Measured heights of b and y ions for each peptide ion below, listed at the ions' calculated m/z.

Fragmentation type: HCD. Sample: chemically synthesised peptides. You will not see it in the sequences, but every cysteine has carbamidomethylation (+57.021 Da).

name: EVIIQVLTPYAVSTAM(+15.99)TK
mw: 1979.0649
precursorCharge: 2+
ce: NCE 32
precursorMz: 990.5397
mzs: [229.118,248.160,342.202,395.196,455.286,466.233,542.771,567.281,583.345,593.295,654.313,682.413,753.381,795.497,824.418,896.545,987.482,1084.534,1185.582,1298.666,1397.734,1525.793]
intensities: [0.73,0.04,0.91,0.11,0.31,0.11,0.02,0.10,0.31,0.02,0.32,0.38,0.09,0.08,0.10,0.06,0.04,1.00,0.50,0.42,0.20,0.08]
label: ["b2","y2","b3","y3","b4","y4","y10++","y5","b5","y11++","y6","b6","y7","b7","y8","b8","y9","y10","y11","y12","y13","y14"]

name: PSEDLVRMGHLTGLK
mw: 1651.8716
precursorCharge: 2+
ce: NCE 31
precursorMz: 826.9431
mzs: [147.113,185.092,260.197,314.135,317.218,418.266,429.162,531.350,542.246,561.772,612.866,618.314,641.314,668.409,668.838,670.379,697.348,725.430,734.901,753.890,778.417,797.415,856.471,985.477,1012.572,1111.641,1122.536,1224.724,1235.620,1336.668,1393.689,1468.794,1506.773,1555.826]
intensities: [0.33,0.11,0.19,0.07,0.50,0.77,0.37,0.27,0.16,0.38,0.18,0.26,0.09,0.08,0.18,0.21,1.00,0.13,0.12,0.66,0.25,0.24,0.14,0.14,0.17,0.14,0.35,0.11,0.27,0.12,0.06,0.06,0.08,0.07]
label: ["y1","b2","y2","b3","y3","y4","b4","y5","b5","b10++","y11++","b11++","b6","y6","b12++","y12++","b13++","y7","y13++","b14++","y14++","b7","y8","b9","y9","y10","b10","y11","b11","b12","b13","y13","b14","y14"]

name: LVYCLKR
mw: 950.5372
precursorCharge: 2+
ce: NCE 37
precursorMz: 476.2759
mzs: [175.119,213.160,288.668,303.214,370.200,416.298,419.734,576.329,739.392,838.460]
intensities: [0.27,0.13,0.06,0.05,0.17,0.15,0.03,0.38,1.00,0.18]
label: ["y1","b2","y4++","y2","y5++","y3","y6++","y4","y5","y6"]

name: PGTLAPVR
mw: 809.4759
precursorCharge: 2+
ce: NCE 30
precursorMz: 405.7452
mzs: [155.081,175.119,256.129,369.213,371.240,440.250,442.277,555.361,656.409,713.430]
intensities: [0.31,0.15,0.22,0.03,0.35,0.03,0.52,0.37,0.41,1.00]
label: ["b2","y1","b3","b4","y3","b5","y4","y5","y6","y7"]

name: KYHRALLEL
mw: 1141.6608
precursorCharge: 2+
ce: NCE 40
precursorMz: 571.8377
mzs: [132.102,261.145,292.166,293.166,328.685,385.227,426.259,429.224,441.769,506.290,585.326,656.363,714.451,769.447,851.510,882.531,1011.573,1014.573]
intensities: [0.55,0.05,0.14,0.05,0.12,0.61,0.05,0.09,0.21,0.18,0.18,0.18,0.32,0.37,1.00,0.21,0.12,0.64]
label: ["y1","y2","b2","b4++","b5++","b6++","y7++","b3","b7++","b8++","b4","b5","y6","b6","y7","b7","b8","y8"]

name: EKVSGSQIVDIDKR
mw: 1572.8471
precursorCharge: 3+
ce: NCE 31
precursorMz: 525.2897
mzs: [152.111,175.119,258.145,266.166,303.214,323.680,357.213,358.682,373.214,415.224,418.241,429.756,444.245,493.785,501.267,531.325,537.301,565.812,588.299,609.328,646.352,658.862,700.375,716.357,745.420,829.441,858.504,986.563,1043.537,1130.616,1217.648,1271.648]
intensities: [0.11,0.19,0.09,0.11,0.86,0.16,0.22,0.07,0.30,0.03,0.19,0.09,0.02,0.05,0.01,0.28,0.09,0.23,0.04,0.73,1.00,0.62,0.02,0.26,0.80,0.11,0.20,0.02,0.02,0.02,0.01,0.01]
label: ["y2++","y1","b2","y4++","y2","y5++","b3","b7++","y6++","b8++","y3","y7++","b4","y8++","b5","y4","y9++","y10++","b6","y11++","y5","y12++","b13++","b7","y6","b8","y7","y8","b10","y10","y11","b12"]

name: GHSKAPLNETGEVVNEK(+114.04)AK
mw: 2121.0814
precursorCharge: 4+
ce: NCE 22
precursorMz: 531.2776
mzs: [147.113,195.088,218.150,352.190,401.725,407.867,440.890,451.259,460.288,473.912,481.252,518.265,546.775,554.941,589.330,611.297,635.654,643.341,659.336,660.831,703.373,710.365,767.386,802.442,831.908]
intensities: [0.02,0.03,0.04,0.11,0.11,0.02,0.02,0.02,0.10,0.05,0.01,0.03,0.05,0.03,0.13,0.78,0.03,0.03,0.02,1.00,0.54,0.16,0.03,0.08,0.01]
label: ["y1","b2","y2","y5++","y6++","b12+++","b13+++","y7++","y3","b14+++","b5","b10++","b11++","b16+++","y4","b12++","b17+++","y17+++","y11++","b13++","y5","b14++","b15++","y6","b16++"]

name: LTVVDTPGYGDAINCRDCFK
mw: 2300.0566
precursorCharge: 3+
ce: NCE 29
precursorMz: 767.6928
mzs: [147.113,215.139,294.181,314.207,413.276,454.212,528.303,592.271,629.350,678.295,725.340,759.827,788.338,836.864,885.371,887.388,944.901,994.435,999.414,1043.970,1094.494,1112.498,1183.535,1298.562,1355.583,1672.721]
intensities: [0.04,0.22,0.02,0.07,0.03,0.08,0.02,0.04,0.01,0.05,0.01,0.05,0.08,1.00,0.02,0.43,0.42,0.37,0.07,0.19,0.02,0.03,0.09,0.02,0.07,0.02]
label: ["y1","b2","y2","b3","b4","y3","b5","y9++","b6","y11++","y5","y12++","y13++","y14++","y6","y15++","y16++","y17++","y7","y18++","y19++","y8","y9","y10","y11","y14"]

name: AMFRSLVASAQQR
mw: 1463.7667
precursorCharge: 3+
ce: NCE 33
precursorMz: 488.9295
mzs: [175.119,203.085,216.122,251.640,295.156,297.147,303.178,403.223,431.236,502.273,506.254,558.318,589.305,593.286,631.852,660.342,697.372,706.370,759.411,805.439,876.476,959.527,963.508]
intensities: [0.20,0.08,0.02,0.04,0.05,0.01,0.16,0.02,0.41,0.44,0.07,0.04,0.96,0.13,0.66,1.00,0.13,0.67,0.11,0.35,0.10,0.02,0.02]
label: ["y1","b2","y3++","y4++","y5++","b5++","y2","b7++","y3","y4","b4","y10++","y5","b5","y11++","y6","y12++","b6","y7","b7","b8","y9","b9"]